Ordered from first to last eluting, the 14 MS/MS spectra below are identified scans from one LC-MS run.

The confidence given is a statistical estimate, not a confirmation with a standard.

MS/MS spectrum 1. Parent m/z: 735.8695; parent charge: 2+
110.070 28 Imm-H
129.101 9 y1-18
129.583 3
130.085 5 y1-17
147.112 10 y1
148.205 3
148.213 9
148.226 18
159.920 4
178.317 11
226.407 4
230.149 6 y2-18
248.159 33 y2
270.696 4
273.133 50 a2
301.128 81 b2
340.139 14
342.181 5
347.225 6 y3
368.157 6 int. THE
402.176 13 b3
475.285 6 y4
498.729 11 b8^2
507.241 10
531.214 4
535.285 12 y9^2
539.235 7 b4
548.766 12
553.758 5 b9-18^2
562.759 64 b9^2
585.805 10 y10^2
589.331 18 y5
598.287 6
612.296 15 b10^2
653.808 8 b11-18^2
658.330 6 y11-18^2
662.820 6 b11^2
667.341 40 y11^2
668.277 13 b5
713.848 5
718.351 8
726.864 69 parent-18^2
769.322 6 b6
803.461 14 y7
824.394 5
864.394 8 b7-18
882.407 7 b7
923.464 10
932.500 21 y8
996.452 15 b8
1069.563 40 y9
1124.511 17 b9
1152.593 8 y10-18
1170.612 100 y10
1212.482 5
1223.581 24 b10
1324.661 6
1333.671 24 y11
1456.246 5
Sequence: HYTHETINQVTK 99%
Mods: none; Elemental formula: C64H99N19O21; Error: -1.3 ppm; Backbone bonds with an ion: 11 of 11; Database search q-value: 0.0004

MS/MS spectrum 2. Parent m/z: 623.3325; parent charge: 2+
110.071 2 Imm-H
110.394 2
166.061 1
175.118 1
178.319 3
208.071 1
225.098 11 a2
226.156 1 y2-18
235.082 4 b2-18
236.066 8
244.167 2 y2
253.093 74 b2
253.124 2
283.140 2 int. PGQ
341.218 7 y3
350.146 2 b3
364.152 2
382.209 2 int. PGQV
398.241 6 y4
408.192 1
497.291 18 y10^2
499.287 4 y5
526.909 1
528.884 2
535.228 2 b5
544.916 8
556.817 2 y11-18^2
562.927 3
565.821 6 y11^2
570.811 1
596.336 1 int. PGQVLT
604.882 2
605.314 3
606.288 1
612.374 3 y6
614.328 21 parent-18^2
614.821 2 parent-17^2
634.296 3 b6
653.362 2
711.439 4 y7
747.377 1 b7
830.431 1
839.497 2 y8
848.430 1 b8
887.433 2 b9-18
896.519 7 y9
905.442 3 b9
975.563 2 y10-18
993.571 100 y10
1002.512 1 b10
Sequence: DHPGQVLTGPPK 99%
Mods: none; Elemental formula: C55H88N16O17; Error: -0.7 ppm; Backbone bonds with an ion: 10 of 11; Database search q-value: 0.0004

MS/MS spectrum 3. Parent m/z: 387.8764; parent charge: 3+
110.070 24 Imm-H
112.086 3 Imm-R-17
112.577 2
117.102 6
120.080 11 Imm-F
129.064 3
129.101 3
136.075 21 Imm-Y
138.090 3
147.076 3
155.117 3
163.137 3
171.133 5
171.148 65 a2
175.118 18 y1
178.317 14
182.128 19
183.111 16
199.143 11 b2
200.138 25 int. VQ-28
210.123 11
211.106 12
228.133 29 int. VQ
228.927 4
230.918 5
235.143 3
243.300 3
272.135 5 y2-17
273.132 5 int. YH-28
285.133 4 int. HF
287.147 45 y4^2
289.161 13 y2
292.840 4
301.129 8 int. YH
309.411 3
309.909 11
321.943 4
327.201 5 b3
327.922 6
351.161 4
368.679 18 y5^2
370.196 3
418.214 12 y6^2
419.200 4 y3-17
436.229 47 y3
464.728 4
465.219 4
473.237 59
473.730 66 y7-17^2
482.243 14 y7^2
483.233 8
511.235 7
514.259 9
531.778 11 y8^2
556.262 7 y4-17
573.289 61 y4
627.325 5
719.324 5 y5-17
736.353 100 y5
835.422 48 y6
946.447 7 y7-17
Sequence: VVQVYHFNR 99%
Mods: none; Elemental formula: C54H80N16O13; Error: -1.5 ppm; Backbone bonds with an ion: 8 of 8; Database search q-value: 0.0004

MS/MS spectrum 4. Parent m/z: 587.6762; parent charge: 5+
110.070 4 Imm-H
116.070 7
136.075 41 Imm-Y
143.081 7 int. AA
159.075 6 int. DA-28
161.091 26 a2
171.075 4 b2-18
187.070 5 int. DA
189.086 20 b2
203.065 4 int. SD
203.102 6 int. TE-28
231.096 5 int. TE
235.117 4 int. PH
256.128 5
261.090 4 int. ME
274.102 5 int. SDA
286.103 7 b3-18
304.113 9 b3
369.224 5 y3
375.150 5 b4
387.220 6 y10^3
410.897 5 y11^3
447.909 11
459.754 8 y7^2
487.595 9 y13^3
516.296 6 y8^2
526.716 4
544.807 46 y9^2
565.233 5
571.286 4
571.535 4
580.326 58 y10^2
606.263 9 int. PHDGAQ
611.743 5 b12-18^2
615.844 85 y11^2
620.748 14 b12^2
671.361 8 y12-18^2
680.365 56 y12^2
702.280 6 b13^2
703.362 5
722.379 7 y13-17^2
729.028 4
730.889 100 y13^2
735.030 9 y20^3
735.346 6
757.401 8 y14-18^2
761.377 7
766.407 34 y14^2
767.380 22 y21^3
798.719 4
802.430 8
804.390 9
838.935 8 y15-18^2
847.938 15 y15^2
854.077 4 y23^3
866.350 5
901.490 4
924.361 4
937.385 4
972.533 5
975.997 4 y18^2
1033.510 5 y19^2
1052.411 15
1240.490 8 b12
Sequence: TSDAMEPHDGAQYATEAAGLHQQRPPR 99%
Mods: none; Elemental formula: C122H188N40O43S; Error: -1.0 ppm; Backbone bonds with an ion: 17 of 26; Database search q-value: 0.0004; Protein match: Rho-GAP domain-containing protein (FGENESH: predicted gene_2.329, A0A0K3C6L9); Location: 924-950; Protein's organism: Rhodotorula toruloides

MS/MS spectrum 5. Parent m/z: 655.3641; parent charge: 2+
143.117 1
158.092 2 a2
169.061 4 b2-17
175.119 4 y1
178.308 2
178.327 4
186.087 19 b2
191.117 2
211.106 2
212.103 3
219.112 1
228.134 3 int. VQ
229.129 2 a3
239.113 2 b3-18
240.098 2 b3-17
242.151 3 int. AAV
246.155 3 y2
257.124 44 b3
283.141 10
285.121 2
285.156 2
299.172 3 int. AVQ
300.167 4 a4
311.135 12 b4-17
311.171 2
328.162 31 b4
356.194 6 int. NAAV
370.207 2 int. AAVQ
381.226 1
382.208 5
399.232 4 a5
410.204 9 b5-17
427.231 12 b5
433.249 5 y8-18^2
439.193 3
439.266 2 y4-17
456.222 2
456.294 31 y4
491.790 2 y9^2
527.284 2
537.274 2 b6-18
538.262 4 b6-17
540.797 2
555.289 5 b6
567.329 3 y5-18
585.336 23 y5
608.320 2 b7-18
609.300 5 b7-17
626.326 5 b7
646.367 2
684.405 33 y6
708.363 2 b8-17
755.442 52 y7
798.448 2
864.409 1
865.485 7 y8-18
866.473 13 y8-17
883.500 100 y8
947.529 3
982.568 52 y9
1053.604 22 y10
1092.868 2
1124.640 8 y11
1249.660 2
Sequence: ANAAVQAVEPLAR 99%
Mods: none; Elemental formula: C56H96N18O18; Error: -1.0 ppm; Backbone bonds with an ion: 10 of 12; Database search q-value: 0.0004

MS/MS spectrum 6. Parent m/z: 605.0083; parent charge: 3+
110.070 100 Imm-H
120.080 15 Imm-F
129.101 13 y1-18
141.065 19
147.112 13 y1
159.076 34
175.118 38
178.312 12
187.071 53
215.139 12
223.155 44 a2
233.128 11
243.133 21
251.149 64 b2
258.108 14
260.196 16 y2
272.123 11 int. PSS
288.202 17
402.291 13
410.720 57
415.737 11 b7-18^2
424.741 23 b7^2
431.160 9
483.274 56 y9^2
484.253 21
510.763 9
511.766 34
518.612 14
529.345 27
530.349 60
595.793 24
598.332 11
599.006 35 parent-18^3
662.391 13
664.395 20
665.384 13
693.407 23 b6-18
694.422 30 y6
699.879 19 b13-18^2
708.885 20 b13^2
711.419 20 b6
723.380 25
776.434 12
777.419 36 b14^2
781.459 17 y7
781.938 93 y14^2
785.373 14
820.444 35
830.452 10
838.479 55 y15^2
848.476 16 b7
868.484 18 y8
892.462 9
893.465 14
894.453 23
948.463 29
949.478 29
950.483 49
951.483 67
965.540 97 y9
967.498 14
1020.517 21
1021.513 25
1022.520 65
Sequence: HLFLLSHPSSPVTHLK 99%
Mods: none; Elemental formula: C85H133N23O21; Error: -0.9 ppm; Backbone bonds with an ion: 10 of 15; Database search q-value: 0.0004

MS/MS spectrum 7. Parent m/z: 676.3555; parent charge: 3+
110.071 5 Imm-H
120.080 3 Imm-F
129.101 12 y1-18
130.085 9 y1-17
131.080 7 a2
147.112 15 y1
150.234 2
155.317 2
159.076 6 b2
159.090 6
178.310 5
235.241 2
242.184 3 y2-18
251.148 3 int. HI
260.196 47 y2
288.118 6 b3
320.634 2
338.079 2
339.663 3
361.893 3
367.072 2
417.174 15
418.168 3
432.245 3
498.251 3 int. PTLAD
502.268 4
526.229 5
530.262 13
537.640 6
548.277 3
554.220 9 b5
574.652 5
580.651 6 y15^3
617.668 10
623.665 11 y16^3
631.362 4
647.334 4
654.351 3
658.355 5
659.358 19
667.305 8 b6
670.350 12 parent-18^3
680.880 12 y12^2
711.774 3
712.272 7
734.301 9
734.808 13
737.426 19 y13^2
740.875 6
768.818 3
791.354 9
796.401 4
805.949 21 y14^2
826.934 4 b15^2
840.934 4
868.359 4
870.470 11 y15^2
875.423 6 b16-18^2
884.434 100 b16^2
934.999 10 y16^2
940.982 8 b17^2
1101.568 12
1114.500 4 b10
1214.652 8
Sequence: SAEEHINSFVRPTLADLK 99%
Mods: none; Elemental formula: C89H143N25O29; Error: -1.8 ppm; Backbone bonds with an ion: 9 of 17; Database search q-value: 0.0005

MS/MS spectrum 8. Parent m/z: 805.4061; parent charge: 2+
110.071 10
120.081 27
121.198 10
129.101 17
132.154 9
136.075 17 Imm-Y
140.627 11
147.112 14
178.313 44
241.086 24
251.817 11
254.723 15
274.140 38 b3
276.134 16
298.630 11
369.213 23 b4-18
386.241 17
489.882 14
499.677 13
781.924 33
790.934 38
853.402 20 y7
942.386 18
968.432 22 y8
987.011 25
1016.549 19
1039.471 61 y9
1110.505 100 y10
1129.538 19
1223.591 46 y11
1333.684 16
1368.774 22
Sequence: TATLIAADYDASELR 90%
Mods: none; Elemental formula: C69H112N18O26; Error: -1.2 ppm; Backbone bonds with an ion: 6 of 14; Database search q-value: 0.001

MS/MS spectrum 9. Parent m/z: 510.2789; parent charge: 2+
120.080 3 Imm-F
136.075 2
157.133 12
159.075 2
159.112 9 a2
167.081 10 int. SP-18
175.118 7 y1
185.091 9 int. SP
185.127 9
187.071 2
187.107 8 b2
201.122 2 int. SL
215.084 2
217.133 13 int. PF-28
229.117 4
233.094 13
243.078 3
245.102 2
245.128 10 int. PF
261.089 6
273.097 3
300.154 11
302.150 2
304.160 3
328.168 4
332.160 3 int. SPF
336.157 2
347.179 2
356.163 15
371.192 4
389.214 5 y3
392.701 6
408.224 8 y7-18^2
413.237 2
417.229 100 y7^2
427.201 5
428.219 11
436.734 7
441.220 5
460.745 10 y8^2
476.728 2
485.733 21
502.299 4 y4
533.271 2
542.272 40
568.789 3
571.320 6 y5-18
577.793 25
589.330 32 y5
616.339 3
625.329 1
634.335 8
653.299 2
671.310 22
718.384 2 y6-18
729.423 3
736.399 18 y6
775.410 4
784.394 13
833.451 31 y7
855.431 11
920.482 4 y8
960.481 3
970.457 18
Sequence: VSPFSLVDR 99%
Mods: none; Elemental formula: C46H74N12O14; Error: -1.5 ppm; Backbone bonds with an ion: 7 of 8; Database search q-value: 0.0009

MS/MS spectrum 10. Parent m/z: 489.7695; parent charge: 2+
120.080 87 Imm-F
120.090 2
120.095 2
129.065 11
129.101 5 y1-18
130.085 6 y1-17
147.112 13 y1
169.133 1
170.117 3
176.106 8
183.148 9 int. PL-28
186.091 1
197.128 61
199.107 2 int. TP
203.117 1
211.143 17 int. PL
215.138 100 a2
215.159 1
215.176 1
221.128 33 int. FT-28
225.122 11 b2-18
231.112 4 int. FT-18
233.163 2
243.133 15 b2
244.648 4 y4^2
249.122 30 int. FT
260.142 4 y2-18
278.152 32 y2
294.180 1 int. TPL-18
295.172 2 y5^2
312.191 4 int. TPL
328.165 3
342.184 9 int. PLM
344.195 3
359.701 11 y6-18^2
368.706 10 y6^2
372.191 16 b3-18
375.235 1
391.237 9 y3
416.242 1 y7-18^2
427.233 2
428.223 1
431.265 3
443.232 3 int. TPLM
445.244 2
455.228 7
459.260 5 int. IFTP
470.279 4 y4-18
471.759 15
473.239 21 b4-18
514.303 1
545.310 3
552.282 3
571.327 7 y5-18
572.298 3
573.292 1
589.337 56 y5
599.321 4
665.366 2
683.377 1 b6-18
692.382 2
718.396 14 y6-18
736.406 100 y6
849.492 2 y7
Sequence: EIFTPLMK 99%
Mods: none; Elemental formula: C46H75N9O12S; Error: -1.2 ppm; Backbone bonds with an ion: 7 of 7; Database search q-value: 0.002

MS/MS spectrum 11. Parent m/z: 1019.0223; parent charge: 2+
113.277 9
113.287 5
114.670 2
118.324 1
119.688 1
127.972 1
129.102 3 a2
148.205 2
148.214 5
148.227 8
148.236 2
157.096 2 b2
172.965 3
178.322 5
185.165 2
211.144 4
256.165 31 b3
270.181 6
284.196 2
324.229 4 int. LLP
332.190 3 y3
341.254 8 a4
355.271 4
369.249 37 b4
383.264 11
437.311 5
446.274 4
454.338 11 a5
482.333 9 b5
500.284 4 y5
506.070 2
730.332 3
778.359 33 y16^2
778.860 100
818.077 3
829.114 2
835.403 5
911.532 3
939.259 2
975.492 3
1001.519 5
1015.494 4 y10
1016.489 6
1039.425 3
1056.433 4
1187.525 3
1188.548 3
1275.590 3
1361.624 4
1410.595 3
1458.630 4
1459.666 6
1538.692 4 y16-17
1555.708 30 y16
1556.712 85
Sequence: GVVLLPPSSGDGGWTNPAGQK 90%
Mods: none; Elemental formula: C90H141N25O29; Error: -1.3 ppm; Backbone bonds with an ion: 7 of 20; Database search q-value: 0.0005

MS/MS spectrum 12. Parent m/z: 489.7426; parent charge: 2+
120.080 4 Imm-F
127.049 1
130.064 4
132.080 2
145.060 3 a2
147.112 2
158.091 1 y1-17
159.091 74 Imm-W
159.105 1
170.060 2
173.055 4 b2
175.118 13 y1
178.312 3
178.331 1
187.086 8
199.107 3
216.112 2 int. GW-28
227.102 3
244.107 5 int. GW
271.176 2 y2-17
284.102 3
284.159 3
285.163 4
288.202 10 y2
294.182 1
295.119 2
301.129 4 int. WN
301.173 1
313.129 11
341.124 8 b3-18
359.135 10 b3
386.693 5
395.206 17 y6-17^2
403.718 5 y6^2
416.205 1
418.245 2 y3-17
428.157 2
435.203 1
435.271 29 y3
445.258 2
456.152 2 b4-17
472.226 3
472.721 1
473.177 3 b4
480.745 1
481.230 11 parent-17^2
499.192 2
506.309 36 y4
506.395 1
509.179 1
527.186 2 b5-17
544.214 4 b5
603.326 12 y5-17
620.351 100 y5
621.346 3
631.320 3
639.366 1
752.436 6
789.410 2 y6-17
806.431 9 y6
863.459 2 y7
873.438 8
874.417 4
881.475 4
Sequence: DGWNAFLR 99%
Mods: none; Elemental formula: C45H63N13O12; Error: -1.3 ppm; Backbone bonds with an ion: 7 of 7; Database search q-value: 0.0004

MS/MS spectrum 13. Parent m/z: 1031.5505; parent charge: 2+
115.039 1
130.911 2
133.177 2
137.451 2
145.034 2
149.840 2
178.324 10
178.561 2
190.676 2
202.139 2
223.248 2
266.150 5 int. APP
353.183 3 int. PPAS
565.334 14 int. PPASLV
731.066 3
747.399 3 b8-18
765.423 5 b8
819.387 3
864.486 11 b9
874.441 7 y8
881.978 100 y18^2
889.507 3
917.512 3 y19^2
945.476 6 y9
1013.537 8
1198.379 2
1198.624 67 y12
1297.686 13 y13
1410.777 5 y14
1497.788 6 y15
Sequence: DLAPPASLVPGVAPSPAPSYR 90%
Mods: none; Elemental formula: C94H148N24O28; Error: -1.5 ppm; Backbone bonds with an ion: 8 of 20; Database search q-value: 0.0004

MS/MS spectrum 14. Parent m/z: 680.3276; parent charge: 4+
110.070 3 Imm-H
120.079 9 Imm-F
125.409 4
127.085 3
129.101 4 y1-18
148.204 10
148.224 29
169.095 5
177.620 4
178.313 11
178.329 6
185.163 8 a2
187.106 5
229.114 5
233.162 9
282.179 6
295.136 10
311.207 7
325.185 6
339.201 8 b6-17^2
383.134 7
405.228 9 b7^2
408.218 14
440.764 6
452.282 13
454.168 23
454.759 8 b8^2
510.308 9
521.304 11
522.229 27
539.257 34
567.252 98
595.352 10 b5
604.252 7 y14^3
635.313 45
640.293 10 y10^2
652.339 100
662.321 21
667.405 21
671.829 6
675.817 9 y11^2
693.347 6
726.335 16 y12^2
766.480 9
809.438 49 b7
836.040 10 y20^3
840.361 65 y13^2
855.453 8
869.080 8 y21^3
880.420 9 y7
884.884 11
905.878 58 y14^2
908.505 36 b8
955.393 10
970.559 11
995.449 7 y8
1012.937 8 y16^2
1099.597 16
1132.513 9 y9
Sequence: LVRPEVDVMC[+125.0477]TAFHDNEETFLK 99%
Mods: N-ethylmaleimide on C10; Elemental formula: C120H184N30O38S2; Error: -0.6 ppm; Backbone bonds with an ion: 13 of 21; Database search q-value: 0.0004; Protein match: Albumin (ALB, P02768); Location: 139-160; Protein's organism: Homo sapiens
Another precursor seems to contribute: LFEGFVPIVNPK (2+), giving y6 667.405, b6 693.347, y9 970.559, y10 1099.597

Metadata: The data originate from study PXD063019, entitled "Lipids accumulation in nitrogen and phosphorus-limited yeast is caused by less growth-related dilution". Organisms in this study: Yarrowia lipolytica and Rhodotorula toruloides. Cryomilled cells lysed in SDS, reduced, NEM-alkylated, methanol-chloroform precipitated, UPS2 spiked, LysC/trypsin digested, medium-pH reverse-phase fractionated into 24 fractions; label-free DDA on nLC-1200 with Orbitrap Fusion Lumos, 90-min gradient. The enzyme used for digestion was trypsin. How were the ions fragmented? By HCD.